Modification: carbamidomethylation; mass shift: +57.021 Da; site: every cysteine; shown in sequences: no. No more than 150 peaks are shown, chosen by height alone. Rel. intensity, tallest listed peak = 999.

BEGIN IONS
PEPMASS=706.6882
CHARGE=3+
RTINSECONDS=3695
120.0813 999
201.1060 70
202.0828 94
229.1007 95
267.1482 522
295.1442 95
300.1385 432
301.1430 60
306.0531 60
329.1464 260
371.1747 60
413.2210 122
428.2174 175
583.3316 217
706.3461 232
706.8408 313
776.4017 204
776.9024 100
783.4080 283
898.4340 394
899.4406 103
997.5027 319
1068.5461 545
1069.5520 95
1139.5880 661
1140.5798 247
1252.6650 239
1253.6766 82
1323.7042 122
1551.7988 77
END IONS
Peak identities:
120.08,imm. F
201.11,PM-CO internal
202.08,NS internal
229.10,PM internal
267.15,a2
295.14,b2
300.14,APM internal
301.14,APM internal+i
371.17,APMA internal
413.22,PMAI internal
583.33,y5
776.40,y15(2+)
776.90,y15(2+)+i
783.41,y7
898.43,y8
899.44,y8+i
997.50,y9
1068.55,y10
1069.55,y10+i
1139.59,y11
1252.67,y12
1253.68,y12+i
1323.70,y13
1551.80,y15
Call: FFNSAPMAIAAVDAEGHTLR (prob. 99%)
Modified residues: none | Calculated monoisotopic mass: 2117.0364 Da | Precursor mass error: +3.0 ppm | Intensity explained: 82% | Cleavages seen: 10 of 19 | Protein: Sensor kinase CckA (cckA, P0DOA0) | Protein's organism: Brucella abortus | Observed mass: 2117.043 Da | Order not shown by the fragments: N3-A5, P6-M7, A14-E15, G16-R20

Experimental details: Sample from Brucella abortus. Sample conditions: strain: 104-M; material: cells. Digestion: trypsin. Instrument for these spectra: Q Exactive.